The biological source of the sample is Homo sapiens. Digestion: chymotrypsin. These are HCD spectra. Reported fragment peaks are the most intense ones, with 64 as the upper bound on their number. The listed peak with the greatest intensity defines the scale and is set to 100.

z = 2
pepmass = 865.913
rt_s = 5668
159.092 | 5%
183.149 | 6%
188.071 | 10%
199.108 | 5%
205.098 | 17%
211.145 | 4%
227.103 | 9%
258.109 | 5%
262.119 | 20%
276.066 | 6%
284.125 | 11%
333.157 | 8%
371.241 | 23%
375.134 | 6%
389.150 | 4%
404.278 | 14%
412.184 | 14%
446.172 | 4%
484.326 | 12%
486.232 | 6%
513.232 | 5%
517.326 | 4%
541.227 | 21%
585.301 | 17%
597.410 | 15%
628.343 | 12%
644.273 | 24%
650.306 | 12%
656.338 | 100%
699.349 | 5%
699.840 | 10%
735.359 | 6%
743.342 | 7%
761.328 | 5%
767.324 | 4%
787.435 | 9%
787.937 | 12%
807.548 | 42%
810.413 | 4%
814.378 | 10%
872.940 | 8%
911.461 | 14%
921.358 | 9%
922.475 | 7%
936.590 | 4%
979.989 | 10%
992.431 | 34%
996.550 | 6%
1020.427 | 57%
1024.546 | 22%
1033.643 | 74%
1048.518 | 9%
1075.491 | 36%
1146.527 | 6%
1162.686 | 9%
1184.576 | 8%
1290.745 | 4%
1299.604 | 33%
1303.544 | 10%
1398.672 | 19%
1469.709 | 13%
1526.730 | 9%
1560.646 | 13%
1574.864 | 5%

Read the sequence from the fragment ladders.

Taking the precursor at m/z 865.913 with its charge of 2+, we get a neutral mass of 1729.811 Da.

Series: y; read from: C-terminus; start: water plus a proton (19.018):
y1 205.098: +186.080 = W
y2 262.119: +57.021 = G
y3 333.157: +71.038 = A
y ion 1075.491: +742.334 = residues not identified by this step
y ion 1146.527: +71.036 = A
Gap from the last y ion to MH+: 584.29 = residues not identified by this step

b series, read from the N-terminus, starting from a proton (1.007):
b ion 486.232: +485.225 = residues not identified by this step
b ion 585.301: +99.069 = V
b ion 656.338: +71.037 = A
b ion 810.413: +154.075 = a gap consistent with G + P
b ion 911.461: +101.048 = T
b ion 1024.546: +113.085 = L/I
b ion 1184.576: +160.030 = C(+57.02)
b ion 1299.604: +115.028 = D
b ion 1398.672: +99.068 = V
b ion 1469.709: +71.037 = A
b ion 1526.730: +57.021 = G
MH+ less water exceeds the last b ion by 186.08, corresponding to W

From these steps alone: [485.225]VA[154.075]TLC(+57.02)DVAGW. Each L may be isoleucine.

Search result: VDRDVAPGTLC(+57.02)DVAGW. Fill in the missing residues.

- VDRD: calculated 485.223, observed 485.225
- PG: calculated 154.074, observed 154.075
Peptide mass: 1729.809 Da (calculated).

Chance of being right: 0.99
Fragment assignments:
159.092	imm. W
205.098	y1
262.119	y2
333.157	y3
375.134	int C(+57.02)DV
389.150	int LC(+57.02)D
446.172	int C(+57.02)DVA
486.232	b4
585.301	b5
628.343	a6
644.273	int PGTLC(+57.02)D
650.306	b12^2
656.338	b6
699.840	b13^2
735.359	b14^2
810.413	b8
911.461	b9
996.550	a10
1024.546	b10
1075.491	y10
1146.527	y11
1184.576	b11
1299.604	b12
1398.672	b13
1469.709	b14
1526.730	b15